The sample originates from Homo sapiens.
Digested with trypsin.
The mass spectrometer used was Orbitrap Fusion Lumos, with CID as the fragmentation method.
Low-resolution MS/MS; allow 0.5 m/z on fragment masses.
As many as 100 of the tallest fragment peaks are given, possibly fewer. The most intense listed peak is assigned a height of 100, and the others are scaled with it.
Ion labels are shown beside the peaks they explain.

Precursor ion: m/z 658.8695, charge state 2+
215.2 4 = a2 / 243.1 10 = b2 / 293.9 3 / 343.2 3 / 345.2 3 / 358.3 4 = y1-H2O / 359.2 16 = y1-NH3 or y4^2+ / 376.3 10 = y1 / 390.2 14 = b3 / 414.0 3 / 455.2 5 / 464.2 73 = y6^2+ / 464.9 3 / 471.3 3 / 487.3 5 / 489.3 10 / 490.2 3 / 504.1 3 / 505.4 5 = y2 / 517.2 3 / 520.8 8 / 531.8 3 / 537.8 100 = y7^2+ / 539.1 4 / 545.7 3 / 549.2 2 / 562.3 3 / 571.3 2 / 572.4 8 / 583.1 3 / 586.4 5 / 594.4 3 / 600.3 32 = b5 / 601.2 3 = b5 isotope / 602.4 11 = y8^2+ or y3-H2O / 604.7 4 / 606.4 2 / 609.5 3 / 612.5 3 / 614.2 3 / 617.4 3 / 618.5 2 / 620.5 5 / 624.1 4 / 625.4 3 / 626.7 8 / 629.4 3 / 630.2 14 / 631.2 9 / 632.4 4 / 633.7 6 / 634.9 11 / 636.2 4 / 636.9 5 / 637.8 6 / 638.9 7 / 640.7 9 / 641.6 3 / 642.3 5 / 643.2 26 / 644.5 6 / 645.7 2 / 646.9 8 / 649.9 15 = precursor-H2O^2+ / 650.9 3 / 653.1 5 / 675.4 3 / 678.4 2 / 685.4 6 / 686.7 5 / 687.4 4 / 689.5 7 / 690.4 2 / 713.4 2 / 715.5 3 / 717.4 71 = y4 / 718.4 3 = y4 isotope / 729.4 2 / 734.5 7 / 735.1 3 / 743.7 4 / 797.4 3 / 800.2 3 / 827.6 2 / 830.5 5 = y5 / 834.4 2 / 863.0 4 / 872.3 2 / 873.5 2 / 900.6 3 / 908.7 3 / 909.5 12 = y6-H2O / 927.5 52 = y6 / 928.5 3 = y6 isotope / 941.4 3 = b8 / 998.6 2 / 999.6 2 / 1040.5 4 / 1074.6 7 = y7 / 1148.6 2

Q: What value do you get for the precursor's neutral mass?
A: 1315.724 Da. Working: subtract the proton mass 1.00728 from the m/z, then multiply by 2.

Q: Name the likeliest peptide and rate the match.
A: IEFPLPDEK[+229.1629]
Conf.: 99%
Also possible: none found

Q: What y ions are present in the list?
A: y1, y2, y4, y5, y6 and y7.